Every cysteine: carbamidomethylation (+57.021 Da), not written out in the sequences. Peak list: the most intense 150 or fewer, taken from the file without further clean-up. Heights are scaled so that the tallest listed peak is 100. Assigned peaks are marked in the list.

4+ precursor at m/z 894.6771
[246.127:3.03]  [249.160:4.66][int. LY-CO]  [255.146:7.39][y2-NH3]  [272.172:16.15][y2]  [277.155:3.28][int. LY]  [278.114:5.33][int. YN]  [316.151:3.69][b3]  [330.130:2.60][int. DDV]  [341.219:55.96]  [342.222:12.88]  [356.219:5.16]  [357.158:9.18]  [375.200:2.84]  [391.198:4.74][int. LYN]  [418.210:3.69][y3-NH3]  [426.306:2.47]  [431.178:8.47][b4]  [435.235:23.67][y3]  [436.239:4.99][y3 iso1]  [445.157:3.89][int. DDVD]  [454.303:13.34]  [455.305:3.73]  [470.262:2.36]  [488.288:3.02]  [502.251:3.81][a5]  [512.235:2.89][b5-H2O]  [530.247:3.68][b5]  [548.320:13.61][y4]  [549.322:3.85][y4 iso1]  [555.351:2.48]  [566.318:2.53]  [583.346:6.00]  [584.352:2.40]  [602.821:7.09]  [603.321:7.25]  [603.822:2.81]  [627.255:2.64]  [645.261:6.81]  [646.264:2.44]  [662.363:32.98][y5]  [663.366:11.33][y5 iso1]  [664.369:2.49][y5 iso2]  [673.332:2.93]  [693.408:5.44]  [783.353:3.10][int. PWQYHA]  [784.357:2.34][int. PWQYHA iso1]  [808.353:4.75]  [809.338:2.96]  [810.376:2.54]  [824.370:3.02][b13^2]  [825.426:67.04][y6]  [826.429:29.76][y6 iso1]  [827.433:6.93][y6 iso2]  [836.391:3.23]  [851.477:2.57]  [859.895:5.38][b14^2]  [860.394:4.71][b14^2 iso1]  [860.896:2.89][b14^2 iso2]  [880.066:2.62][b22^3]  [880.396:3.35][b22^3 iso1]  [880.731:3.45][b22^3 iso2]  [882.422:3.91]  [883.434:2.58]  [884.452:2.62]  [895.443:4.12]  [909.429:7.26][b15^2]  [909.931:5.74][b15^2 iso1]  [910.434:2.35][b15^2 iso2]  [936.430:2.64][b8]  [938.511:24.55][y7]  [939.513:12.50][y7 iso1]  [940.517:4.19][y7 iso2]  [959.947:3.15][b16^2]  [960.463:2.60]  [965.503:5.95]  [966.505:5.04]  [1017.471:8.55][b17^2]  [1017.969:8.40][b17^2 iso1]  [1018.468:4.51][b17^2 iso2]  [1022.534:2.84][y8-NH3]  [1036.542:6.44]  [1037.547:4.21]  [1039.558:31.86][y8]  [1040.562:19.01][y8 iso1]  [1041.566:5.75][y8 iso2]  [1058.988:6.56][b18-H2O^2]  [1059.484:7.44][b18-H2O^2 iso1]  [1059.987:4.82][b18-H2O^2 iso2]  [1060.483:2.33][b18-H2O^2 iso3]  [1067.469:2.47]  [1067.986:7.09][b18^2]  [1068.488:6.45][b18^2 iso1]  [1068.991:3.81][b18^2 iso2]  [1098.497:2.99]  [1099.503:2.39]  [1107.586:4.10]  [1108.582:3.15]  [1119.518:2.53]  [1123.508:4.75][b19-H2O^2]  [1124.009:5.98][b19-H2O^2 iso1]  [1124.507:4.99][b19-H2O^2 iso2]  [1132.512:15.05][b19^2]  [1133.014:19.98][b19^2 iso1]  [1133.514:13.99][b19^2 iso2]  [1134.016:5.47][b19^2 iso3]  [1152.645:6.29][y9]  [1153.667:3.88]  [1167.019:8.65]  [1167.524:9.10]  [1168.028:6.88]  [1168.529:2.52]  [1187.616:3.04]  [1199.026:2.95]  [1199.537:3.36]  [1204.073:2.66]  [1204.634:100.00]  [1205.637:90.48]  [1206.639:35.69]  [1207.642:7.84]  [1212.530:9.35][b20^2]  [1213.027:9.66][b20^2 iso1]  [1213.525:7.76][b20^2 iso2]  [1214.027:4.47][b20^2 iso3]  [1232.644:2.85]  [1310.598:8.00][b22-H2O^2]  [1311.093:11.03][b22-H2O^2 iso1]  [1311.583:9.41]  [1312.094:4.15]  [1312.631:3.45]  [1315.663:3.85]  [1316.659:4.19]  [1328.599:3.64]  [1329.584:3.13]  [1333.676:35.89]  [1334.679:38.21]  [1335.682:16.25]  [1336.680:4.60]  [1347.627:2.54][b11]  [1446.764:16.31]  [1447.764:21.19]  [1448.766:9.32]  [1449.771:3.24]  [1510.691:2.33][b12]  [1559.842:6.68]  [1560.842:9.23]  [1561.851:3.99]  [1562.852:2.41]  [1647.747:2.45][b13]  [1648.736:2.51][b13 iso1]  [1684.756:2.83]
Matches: {"SLDDVDYKPWQYHAVTDTECLTLYNIYPR": 0.99}
Modifications: only the fixed ones | Calculated monoisotopic mass: 3574.6715 Da | Precursor error: +2.2 ppm | Matched intensity: 46% | Precursor neutral mass: 3574.679 Da

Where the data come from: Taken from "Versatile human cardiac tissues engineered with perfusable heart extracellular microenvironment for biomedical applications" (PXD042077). Sampled organism(s): Sus scrofa domesticus. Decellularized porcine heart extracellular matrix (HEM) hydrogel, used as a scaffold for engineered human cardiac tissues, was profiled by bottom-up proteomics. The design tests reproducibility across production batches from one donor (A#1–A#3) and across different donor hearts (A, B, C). The protease here was trypsin. Acquisition details: instrument Q Exactive HF, fragmentation HCD.